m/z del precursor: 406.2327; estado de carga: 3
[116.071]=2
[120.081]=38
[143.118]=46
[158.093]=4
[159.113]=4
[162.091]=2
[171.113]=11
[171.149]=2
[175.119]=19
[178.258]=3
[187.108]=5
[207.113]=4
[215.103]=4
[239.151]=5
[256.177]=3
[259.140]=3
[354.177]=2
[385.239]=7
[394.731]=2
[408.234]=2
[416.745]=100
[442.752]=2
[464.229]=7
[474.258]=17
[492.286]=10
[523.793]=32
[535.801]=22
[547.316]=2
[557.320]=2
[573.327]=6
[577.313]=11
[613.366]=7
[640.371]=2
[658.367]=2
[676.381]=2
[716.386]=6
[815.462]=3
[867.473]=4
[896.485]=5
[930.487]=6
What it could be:
  AVVDVRIGMTR - very strong, 99%
Chemical formula: C51H93N17O15S
Calculated monoisotopic mass: 1215.6758 Da
Intensity explained: 68%
Cleavages seen: 7 of 10
Source protein: Nucleolin (NCL, P19338)
Protein positions: 337-347
Organism: Homo sapiens
Assigned peaks: {"143.118": "a2", "158.093": "y1-NH3", "171.113": "b2", "175.119": "y1", "187.108": "int VD-CO", "215.103": "int VD", "256.177": "int VR", "259.140": "y2-NH3", "408.234": "y7-NH3++", "416.745": "y7++", "464.229": "y4", "474.258": "y8++", "523.793": "y9++", "573.327": "y10++", "577.313": "y5", "716.386": "y6-NH3", "815.462": "y7-NH3", "930.487": "y8-NH3"}

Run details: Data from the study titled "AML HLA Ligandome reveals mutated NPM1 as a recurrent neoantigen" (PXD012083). Origin (species): Homo sapiens. The sample: clinical group: acute myeloid leukemia; extract: HLA-bound peptides (immunoprecipitation). No protease digestion was performed before the peptides were measured. Fragment ions were generated by HCD.